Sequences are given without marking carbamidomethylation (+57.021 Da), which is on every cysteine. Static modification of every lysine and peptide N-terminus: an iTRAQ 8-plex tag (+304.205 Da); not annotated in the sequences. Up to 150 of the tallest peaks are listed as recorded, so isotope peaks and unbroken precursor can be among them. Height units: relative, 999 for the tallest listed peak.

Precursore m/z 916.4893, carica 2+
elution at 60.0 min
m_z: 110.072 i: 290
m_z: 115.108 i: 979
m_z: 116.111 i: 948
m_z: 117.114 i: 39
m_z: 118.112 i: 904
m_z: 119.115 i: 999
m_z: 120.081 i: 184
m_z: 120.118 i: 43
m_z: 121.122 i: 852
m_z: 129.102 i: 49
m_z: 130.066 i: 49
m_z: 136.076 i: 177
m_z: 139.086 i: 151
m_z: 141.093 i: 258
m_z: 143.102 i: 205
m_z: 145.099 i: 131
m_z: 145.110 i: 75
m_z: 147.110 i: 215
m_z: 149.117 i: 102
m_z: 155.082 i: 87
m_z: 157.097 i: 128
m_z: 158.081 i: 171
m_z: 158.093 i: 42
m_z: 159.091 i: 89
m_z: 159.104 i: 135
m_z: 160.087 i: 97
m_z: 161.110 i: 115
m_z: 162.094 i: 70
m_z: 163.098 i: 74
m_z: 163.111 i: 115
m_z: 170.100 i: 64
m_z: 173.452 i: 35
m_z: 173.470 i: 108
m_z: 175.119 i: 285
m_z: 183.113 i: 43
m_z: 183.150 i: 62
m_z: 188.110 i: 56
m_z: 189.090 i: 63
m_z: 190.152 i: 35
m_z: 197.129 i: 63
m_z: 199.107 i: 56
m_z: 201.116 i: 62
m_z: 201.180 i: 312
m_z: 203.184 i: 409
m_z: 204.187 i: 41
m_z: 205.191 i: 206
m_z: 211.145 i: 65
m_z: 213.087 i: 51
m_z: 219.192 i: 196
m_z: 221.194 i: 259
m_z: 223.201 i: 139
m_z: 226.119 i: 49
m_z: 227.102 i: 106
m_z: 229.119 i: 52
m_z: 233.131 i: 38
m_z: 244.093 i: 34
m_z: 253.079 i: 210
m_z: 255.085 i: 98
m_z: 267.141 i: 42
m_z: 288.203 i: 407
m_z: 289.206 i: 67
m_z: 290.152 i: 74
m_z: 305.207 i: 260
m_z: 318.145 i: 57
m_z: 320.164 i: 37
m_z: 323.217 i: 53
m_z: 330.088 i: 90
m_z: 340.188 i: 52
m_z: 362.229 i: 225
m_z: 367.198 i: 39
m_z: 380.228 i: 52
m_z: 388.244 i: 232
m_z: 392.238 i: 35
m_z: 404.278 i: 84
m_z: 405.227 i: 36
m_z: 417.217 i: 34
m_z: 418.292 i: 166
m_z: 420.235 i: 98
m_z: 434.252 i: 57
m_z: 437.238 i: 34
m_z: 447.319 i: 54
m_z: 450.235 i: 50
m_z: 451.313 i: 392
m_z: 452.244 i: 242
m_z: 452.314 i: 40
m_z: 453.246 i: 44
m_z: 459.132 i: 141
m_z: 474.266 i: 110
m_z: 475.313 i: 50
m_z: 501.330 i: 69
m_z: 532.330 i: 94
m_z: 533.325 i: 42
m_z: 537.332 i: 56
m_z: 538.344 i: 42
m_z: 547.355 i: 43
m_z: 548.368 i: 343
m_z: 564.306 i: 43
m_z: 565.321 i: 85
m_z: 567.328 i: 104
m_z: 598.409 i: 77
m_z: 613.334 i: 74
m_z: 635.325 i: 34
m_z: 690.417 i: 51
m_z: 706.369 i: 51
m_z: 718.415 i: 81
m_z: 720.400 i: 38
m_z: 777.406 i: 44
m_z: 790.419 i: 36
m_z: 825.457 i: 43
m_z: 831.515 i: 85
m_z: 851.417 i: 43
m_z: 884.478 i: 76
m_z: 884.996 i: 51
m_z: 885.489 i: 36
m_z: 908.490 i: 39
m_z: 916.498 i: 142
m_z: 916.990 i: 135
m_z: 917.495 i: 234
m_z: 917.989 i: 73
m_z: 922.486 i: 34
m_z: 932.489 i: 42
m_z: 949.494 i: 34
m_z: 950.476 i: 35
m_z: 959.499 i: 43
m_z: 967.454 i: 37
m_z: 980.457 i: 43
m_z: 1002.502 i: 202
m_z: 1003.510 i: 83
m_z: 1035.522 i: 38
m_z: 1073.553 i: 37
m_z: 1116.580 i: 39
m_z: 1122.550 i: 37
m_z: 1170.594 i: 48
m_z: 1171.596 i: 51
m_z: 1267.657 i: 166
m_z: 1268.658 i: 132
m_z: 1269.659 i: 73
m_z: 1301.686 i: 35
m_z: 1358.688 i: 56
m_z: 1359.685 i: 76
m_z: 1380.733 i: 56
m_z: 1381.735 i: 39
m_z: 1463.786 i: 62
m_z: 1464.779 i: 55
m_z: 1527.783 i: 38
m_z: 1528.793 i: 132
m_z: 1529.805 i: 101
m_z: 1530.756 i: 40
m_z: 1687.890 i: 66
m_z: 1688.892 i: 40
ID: M(ox)LPPEIELDADLR (90%)
PTMs: oxidation on M1
Formula: C73[13C]7H134N19[15N]O26S
Calculated monoisotopic mass: 1830.9704 Da
Mass error: -3.5 ppm
Explained intensity: 37%
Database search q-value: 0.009
Stretches of unproven order: E5-D9, A10-D11
Assignments: 175.119 y1, 288.203 y2, 474.266 y4, 1073.553 y9, 1170.594 y10, 1267.657 y11, 1380.733 y12, 452.244 b1, 565.321 b2, 1358.688 b9, 158.093 y1-NH3, 501.330 b2-CH4SO, 537.332 a2, 115.108 tag reporter, 116.111 tag reporter, 117.114 tag reporter, 118.112 tag reporter, 119.115 tag reporter, 120.118 tag reporter, 121.122 tag reporter, 289.206 y2 M+1, 453.246 b1 M+1, 1171.596 y10 M+1, 1268.658 y11 M+1, 1269.659 y11 M+2, 1359.685 b9 M+1, 1381.735 y12 M+1

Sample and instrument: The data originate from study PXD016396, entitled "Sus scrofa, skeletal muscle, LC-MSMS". Organism: Sus scrofa domesticus. Sample details: run type: fraction series; strain: Duroc x Landrace x Large White crossbred; material: longissimus dorsi skeletal muscle; multiplexed diets: control (1.31% lysine), lysine deficiency (0.83% lysine), lysine rescue, pooled reference; fraction: 10. Enzyme: trypsin. The mass spectrometer used was Orbitrap Fusion, with HCD as the fragmentation method.